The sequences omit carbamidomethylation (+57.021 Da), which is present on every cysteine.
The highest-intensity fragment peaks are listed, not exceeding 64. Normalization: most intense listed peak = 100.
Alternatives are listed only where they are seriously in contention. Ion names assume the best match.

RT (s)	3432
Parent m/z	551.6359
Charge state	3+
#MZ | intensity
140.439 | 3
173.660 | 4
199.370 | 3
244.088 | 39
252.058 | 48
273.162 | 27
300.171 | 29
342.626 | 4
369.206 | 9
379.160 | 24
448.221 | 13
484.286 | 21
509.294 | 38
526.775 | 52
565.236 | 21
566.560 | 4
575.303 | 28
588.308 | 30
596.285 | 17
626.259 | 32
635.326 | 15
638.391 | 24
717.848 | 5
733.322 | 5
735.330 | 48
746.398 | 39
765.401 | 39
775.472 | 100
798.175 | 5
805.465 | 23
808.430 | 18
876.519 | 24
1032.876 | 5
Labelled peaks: y7 at 775.472, y8 +T at 876.519, b3 +DGA at 244.088, b6 +YSA at 565.236, int. GAYS at 379.160
Peptide call: DGAYSAVLTFLPTGLK
Confidence: strong
Chemical formula: C77H121N17O23
Precursor mass error: +2.3 ppm
Share of listed intensity explained: 26%
Bond coverage: 4 of 15
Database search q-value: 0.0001
Precursor neutral mass: 1651.886 Da
Order not shown by the fragments: D1-A3, Y4-A6, V7-L8, F10-K16

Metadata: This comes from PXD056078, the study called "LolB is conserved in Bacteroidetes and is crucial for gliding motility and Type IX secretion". The sample is from Flavobacterium johnsoniae. Proteolysis: trypsin. The peptides were measured on timsTOF Pro.